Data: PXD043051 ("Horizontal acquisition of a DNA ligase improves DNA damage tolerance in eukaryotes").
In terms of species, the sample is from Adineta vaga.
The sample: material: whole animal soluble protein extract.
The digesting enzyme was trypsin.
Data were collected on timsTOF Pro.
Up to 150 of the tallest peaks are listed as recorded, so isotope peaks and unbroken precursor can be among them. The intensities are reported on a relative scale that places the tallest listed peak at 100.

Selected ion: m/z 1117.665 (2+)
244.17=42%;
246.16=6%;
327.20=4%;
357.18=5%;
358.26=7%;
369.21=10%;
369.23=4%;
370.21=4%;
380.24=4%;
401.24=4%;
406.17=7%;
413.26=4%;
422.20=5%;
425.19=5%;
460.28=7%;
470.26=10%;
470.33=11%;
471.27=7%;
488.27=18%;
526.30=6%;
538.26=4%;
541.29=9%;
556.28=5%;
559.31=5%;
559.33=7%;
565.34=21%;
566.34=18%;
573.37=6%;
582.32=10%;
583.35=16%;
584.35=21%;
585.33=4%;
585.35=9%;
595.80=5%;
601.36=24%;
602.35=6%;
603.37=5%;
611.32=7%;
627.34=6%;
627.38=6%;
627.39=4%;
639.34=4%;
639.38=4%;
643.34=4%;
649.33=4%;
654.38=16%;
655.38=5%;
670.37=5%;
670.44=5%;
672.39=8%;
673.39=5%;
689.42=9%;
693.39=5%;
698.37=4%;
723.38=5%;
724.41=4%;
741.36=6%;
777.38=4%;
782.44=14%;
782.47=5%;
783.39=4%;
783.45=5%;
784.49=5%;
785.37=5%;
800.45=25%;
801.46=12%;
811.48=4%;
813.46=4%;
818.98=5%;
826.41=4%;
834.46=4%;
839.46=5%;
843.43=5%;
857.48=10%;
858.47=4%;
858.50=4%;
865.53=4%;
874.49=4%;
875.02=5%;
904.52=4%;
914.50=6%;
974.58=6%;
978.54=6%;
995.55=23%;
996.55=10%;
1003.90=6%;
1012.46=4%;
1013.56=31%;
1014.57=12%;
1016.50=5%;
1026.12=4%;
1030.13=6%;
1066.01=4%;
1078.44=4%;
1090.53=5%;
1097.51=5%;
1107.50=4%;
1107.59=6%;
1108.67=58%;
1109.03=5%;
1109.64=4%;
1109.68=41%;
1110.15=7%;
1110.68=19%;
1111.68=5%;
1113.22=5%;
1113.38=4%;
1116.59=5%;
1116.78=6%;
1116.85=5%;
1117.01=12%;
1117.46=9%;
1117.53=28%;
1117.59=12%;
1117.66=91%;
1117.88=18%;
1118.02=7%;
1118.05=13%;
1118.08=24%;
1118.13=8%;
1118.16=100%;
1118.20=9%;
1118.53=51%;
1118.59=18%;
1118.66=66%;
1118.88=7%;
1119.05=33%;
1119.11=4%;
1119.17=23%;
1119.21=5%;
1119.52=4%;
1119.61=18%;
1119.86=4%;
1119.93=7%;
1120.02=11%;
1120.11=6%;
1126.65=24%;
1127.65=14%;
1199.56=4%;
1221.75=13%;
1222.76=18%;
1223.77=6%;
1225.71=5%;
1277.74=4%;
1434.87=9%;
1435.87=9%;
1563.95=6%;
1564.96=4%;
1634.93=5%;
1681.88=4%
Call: LSSVTIAQGGVLPNINSLLLPK (99%)
Modifications: none; Elemental formula: C101H176N26O30; Monoisotopic mass: 2233.3046 Da; Explained intensity: 40%; Bond coverage: 12 of 21; Peptide ends: one end was not made by the enzyme; Residues whose order the peaks leave open: L1-T5, P13-I15, S17-L18, P21-K22
Interpreted peaks:
- 244.17: y2
- 470.33: y4
- 670.44: y6
- 784.49: y7
- 1108.67: y10
- 1221.75: y11
- 689.42: y13++
- 1434.87: y14
- 488.27: b5
- 601.36: b6
- 672.39: b7
- 800.45: b8
- 857.48: b9
- 914.50: b10
- 1013.56: b11
- 1126.65: b12
- 865.53: y17-NH3++
- 369.21: b4-H2O
- 470.26: b5-H2O
- 583.35: b6-H2O
- 654.38: b7-H2O
- 782.44: b8-H2O
- 839.46: b9-H2O
- 995.55: b11-H2O
- 1117.66: p++
- 401.24: SVTI internal
- 673.39: b7 isotope
- 783.45: b8-H2O isotope
- 801.46: b8 isotope
- 858.47: b9 isotope
- 996.55: b11-H2O isotope
- 1014.57: b11 isotope
- 1109.68: y10 isotope
- 1110.68: y10 2nd isotope
- 1111.68: y10 3rd isotope
- 1127.65: b12 isotope
- 1222.76: y11 isotope
- 1223.77: y11 2nd isotope
- 1435.87: y14 isotope